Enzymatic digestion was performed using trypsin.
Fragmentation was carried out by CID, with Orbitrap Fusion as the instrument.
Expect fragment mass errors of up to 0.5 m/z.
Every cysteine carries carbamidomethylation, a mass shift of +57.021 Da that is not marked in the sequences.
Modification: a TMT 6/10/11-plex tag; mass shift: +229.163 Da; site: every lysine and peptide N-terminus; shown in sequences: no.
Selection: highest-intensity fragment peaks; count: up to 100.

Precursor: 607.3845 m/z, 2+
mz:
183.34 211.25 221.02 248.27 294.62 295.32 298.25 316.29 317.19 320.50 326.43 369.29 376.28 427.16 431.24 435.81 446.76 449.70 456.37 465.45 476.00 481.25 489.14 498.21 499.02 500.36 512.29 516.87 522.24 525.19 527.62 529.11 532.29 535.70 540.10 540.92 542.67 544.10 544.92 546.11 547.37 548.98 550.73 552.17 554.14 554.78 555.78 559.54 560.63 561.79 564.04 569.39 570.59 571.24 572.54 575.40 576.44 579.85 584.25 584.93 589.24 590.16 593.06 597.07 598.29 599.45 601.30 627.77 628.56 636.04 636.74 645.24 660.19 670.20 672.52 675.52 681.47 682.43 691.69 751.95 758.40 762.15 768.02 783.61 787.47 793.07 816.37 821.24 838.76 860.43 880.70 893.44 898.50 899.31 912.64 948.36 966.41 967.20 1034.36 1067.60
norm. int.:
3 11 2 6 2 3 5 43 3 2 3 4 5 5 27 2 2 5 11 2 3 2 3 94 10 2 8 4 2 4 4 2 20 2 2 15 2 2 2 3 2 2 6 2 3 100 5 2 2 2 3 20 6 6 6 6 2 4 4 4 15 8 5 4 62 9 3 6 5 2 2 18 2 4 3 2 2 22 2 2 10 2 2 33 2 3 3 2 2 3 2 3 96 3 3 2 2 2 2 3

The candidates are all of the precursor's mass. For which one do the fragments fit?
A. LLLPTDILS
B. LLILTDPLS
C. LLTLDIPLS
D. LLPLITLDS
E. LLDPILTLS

Answer: B
For the b and y ions, the match counts are 6 for A, 10 for B, 6 for C, 4 for D and 5 for E.

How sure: 0.99
Fragment assignments: y3-H2O (298.25), y3 (316.29), y4 (431.24), b2 (456.37), y5 (532.29), b3 (569.39), precursor-H2O++ (598.29), y6 (645.24), b4 (682.43), y7 (758.40), b5 (783.61), b6 (898.50), b6 isotope (899.31)